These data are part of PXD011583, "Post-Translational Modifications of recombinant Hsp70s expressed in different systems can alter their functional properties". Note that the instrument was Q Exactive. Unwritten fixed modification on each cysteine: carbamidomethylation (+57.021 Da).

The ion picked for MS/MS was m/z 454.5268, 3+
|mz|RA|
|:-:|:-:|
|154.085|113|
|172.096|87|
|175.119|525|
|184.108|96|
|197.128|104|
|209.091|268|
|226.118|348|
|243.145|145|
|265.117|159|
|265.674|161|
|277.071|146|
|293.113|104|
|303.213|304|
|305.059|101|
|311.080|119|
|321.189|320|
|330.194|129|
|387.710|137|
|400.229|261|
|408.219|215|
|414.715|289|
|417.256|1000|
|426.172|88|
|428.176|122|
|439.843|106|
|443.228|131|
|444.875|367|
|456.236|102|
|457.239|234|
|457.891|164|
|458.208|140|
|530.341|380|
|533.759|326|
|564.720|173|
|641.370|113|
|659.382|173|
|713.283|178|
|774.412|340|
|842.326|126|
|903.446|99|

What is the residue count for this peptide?
Length: 10 residues.

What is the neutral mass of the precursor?
The m/z less the proton mass (1.00728), all multiplied by 3, is 1360.559 Da.

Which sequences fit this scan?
{"S[Phospho]QYEN[Deamidated]Q[Deamidated]LLER": "95%"}

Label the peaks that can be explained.
y1 (175.119); y4 2+ (265.674); int(YE) (293.113); y5-H2O 2+ (321.189); y5 2+ (330.194); y6 2+ (387.710); y3-NH3 (400.229); y3 (417.256); y7-H2O 2+ (443.228); y4 (530.341); y8 2+ (533.759); y5-H2O (641.370); y5 (659.382); y6 (774.412); y7 (903.446)

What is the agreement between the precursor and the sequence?
m/z calculated: 454.5255. Resulting error: +2.8 ppm.

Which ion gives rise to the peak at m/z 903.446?
At m/z 903.446 the ion is y7, which denotes the last 7 residues (ENQLLER), charge 1+.

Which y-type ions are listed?
y1, y3, y4, y5, y6, y7 and y8.